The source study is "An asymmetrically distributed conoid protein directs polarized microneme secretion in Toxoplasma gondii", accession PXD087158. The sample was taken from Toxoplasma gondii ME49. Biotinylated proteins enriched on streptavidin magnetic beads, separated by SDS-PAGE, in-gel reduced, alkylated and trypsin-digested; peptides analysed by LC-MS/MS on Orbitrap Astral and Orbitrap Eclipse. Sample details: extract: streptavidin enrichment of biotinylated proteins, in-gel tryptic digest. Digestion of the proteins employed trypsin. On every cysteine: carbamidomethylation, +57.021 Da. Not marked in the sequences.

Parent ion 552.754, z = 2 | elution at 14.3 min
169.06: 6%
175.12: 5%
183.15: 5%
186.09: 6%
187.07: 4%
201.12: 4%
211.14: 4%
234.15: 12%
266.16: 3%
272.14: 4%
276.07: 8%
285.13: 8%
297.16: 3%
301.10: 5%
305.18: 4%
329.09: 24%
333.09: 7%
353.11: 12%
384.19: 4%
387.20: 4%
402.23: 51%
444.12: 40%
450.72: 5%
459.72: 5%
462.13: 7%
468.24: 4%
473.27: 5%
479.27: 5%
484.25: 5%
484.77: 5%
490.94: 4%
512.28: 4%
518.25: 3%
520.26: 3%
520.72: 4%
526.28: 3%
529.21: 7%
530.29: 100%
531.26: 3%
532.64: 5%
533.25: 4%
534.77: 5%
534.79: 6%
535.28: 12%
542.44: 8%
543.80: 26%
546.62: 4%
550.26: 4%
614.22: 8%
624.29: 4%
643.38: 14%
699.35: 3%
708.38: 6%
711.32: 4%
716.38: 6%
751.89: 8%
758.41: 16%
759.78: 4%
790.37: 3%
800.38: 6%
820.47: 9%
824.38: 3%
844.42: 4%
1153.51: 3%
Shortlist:
1. EGCDIGAPASK | very strong
Modifications: only the fixed ones | Elemental formula: C44H73N13O18S | Calculated monoisotopic mass: 1103.4917 Da | Bonds covered: 8 of 10 | Source protein: Uncharacterized protein (TGME49_203780, S8GE26) | Protein positions: 1177-1187 | Protein's organism: Toxoplasma gondii | Observed mass: 1103.493 Da | Residues the ladder does not order: E1-G2, S10-K11
Matched peaks: b2-H2O 169.06, b2 187.07, y2 234.15, internal CD 276.07, internal GAPA 297.16, y3 305.18, b3-H2O 329.09, internal GCD 333.09, y4 402.23, b4-H2O 444.12, y9-H2O++ 450.72, y9++ 459.72, b4 462.13, y5 473.27, y6-H2O 512.28, y6 530.29, b6-H2O 614.22, y7 643.38, y8 758.41